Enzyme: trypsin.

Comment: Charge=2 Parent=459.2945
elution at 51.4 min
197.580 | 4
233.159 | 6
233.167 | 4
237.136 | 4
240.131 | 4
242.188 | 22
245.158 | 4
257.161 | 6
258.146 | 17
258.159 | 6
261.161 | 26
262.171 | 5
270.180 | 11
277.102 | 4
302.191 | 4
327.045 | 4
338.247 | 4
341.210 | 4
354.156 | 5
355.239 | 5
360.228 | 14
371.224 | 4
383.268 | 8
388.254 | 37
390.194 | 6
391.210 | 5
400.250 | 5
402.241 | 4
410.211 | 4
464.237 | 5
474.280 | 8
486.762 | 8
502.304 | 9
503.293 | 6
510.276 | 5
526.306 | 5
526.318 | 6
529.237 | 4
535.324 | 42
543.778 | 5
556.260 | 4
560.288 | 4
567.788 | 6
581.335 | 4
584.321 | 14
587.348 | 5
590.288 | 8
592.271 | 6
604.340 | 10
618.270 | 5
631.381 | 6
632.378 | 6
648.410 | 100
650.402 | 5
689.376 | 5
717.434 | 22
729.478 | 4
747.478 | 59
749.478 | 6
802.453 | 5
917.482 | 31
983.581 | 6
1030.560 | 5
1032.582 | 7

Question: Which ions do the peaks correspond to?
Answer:
int LF-CO 233.17
a2 242.19
y2-H2O 257.16
y2-NH3 258.15
int LF 261.16
b2 270.18
int VLF 360.23
y3-NH3 371.22
b3 383.27
y3 388.25
int LFLQ 502.30
y4 535.32
y5-NH3 631.38
y5 648.41
y6 747.48

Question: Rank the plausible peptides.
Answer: (cam)-IVLFLQK
Est. probability: 0.85
Competing matches: none